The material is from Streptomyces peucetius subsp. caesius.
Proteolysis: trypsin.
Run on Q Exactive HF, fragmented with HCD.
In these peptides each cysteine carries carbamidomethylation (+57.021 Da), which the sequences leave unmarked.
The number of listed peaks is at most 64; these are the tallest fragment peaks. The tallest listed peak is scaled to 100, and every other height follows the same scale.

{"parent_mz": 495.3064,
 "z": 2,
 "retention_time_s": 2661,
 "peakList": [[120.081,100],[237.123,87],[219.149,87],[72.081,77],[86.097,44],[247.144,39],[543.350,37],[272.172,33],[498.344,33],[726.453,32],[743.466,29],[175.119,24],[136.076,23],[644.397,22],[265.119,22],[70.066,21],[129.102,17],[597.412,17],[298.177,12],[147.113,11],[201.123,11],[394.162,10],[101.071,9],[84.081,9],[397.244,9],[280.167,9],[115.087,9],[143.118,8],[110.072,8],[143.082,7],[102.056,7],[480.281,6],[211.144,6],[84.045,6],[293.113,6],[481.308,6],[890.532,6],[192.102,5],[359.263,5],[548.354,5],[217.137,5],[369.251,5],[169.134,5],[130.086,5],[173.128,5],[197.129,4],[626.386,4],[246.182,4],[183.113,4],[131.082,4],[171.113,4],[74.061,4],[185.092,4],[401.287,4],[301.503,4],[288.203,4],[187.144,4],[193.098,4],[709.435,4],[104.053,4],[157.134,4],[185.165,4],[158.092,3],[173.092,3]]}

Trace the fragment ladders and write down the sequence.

Since the precursor at m/z 495.3064 has charge 2+, its neutral mass is 988.598 Da.

y series from the C-terminal end, starting value H2O + H+ (19.018):
y1 147.113: +128.095 = K
y2 246.182: +99.069 = V
y3 359.263: +113.081 = L/I
y5 543.350: +184.087 = a gap consistent with P + S
y6 644.397: +101.047 = T
y7 743.466: +99.069 = V
y8 890.532: +147.066 = F
Spacing between the final y ion and MH+: 99.07 = V

Result: VFVT[gap 184.087]LVK, incomplete where a mass is shown. L stands for leucine or isoleucine, which have the same mass.

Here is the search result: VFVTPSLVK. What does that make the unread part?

The gap of 184.087 is PS, calculated 184.085.
Its calculated mass is 988.596 Da, and the precursor gives 988.598.

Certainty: 99%
Peak annotations:
- 70.066: imm P
- 72.081: imm V
- 74.061: imm T
- 84.081: imm K-NH3
- 86.097: imm L/I
- 120.081: imm F
- 129.102: y(1)-H2O+
- 130.086: y(1)-NH3+
- 147.113: y(1)+
- 173.128: internal-VT-CO
- 183.113: internal-VT-H2O
- 185.092: internal-PS
- 201.123: internal-VT
- 219.149: a(2)+
- 246.182: y(2)+
- 247.144: b(2)+
- 280.167: internal-VTP-H2O
- 298.177: internal-VTP
- 359.263: y(3)+
- 397.244: internal-PSLV
- 543.350: y(5)+
- 626.386: y(6)-H2O+
- 644.397: y(6)+
- 743.466: y(7)+
- 890.532: y(8)+